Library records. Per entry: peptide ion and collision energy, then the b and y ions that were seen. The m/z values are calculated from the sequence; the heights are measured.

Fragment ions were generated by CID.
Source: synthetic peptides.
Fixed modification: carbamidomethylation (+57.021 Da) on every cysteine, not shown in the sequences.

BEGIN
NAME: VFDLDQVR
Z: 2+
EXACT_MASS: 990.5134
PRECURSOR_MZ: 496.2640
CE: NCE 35
# mass/charge, RelativeIntensity, Annotation
175.119, 30, y1
247.144, 260, b2
274.187, 30, y2
362.171, 180, b3
373.196, 10, y6++
402.246, 70, y3
446.730, 130, y7++
475.255, 100, b4
517.273, 250, y4
590.282, 50, b5
630.357, 160, y5
718.341, 20, b6
745.384, 999, y6
817.409, 40, b7
892.452, 60, y7
END

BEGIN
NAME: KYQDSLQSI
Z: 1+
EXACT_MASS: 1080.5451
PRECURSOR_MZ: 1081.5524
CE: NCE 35
# mass/charge, RelativeIntensity, Annotation
347.193, 20, y3
420.224, 80, b3
460.277, 20, y4
535.251, 539, b4
622.283, 90, b5
662.336, 10, y6
735.367, 649, b6
790.394, 90, y7
863.426, 999, b7
950.458, 709, b8
953.457, 130, y8
END

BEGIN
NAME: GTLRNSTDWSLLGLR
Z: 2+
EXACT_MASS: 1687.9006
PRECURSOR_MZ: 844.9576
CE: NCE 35
# mass/charge, RelativeIntensity, Annotation
272.160, 71, b3
288.203, 48, y2
345.224, 143, y3
422.756, 71, y7++
423.209, 24, b8++
428.262, 285, b4
458.309, 190, y4
480.269, 48, y8++
516.249, 48, b9++
530.793, 71, y9++
542.305, 143, b5
571.393, 143, y5
574.309, 71, y10++
616.307, 71, b11++
629.337, 119, b6
658.425, 357, y6
672.849, 95, b12++
701.360, 214, b13++
709.381, 119, y12++
730.384, 999, b7
757.902, 95, b14++
765.923, 166, y13++
816.447, 166, y14++
959.531, 238, y8
1031.490, 143, b9
1060.579, 214, y9
1118.522, 119, b10
1147.611, 380, y10
1231.607, 285, b11
1261.654, 833, y11
1344.691, 357, b12
1401.712, 190, b13
1417.755, 95, y12
1514.796, 238, b14
END

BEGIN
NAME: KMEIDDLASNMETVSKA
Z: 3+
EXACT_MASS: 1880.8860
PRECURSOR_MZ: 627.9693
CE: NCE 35
# mass/charge, RelativeIntensity, Annotation
305.182, 57, y3
404.250, 57, y4
423.207, 57, b7++
440.216, 29, y8++
458.726, 143, b8++
483.732, 29, y9++
502.269, 86, b4
505.298, 114, y5
519.250, 171, y10++
559.263, 86, b10++
575.792, 57, y11++
617.296, 29, b5
634.341, 86, y6
689.305, 143, b12++
732.323, 86, b6
739.829, 86, b13++
765.381, 86, y7
789.363, 428, b14++
811.883, 57, y15++
832.879, 628, b15++
845.407, 143, b7
877.403, 228, y16++
879.424, 57, y8
896.926, 999, b16++
916.444, 86, b8
966.456, 29, y9
1037.493, 86, y10
END

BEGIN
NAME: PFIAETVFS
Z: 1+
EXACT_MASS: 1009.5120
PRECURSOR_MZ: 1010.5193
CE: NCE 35
# mass/charge, RelativeIntensity, Annotation
358.213, 118, b3
429.250, 137, b4
558.292, 646, b5
653.314, 20, y6
659.340, 333, b6
758.408, 881, b7
905.477, 999, b8
END

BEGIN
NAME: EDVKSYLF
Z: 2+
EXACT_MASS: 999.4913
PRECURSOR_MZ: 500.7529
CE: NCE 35
# mass/charge, RelativeIntensity, Annotation
166.086, 999, y1
245.077, 24, b2
279.170, 244, y2
280.140, 49, b5++
418.213, 122, b7++
436.232, 24, y7++
442.234, 24, y3
472.240, 195, b4
529.266, 97, y4
657.361, 146, y5
722.336, 49, b6
756.429, 73, y6
835.420, 487, b7
END

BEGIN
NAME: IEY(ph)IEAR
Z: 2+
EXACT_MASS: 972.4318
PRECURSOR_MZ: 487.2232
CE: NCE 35
# mass/charge, RelativeIntensity, Annotation
175.119, 30, y1
243.134, 280, b2
246.156, 220, y2
375.199, 70, y3
430.681, 90, y6++
599.248, 40, b4
728.290, 110, b5
731.312, 999, y5
799.327, 10, b6
860.355, 220, y6
END

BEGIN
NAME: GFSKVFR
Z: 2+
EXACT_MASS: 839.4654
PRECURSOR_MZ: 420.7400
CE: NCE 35
# mass/charge, RelativeIntensity, Annotation
175.119, 500, y1
205.097, 220, b2
275.179, 90, y4++
292.129, 110, b3
318.695, 999, y5++
322.187, 420, y2
392.229, 769, y6++
519.293, 100, b5
549.351, 440, y4
636.383, 919, y5
666.361, 50, b6
END

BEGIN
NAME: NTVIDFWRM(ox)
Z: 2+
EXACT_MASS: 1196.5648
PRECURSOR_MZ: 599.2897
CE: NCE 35
# mass/charge, RelativeIntensity, Annotation
216.098, 220, b2
315.166, 370, b3
322.154, 150, y2
328.155, 10, y4++
428.250, 180, b4
442.210, 20, y6++
491.744, 70, y7++
508.234, 260, y3
516.767, 60, b8++
542.268, 60, y8++
543.277, 100, b5
655.302, 190, y4
690.346, 70, b6
770.329, 609, y5
876.425, 50, b7
883.413, 999, y6
982.482, 340, y7
1032.526, 150, b8
END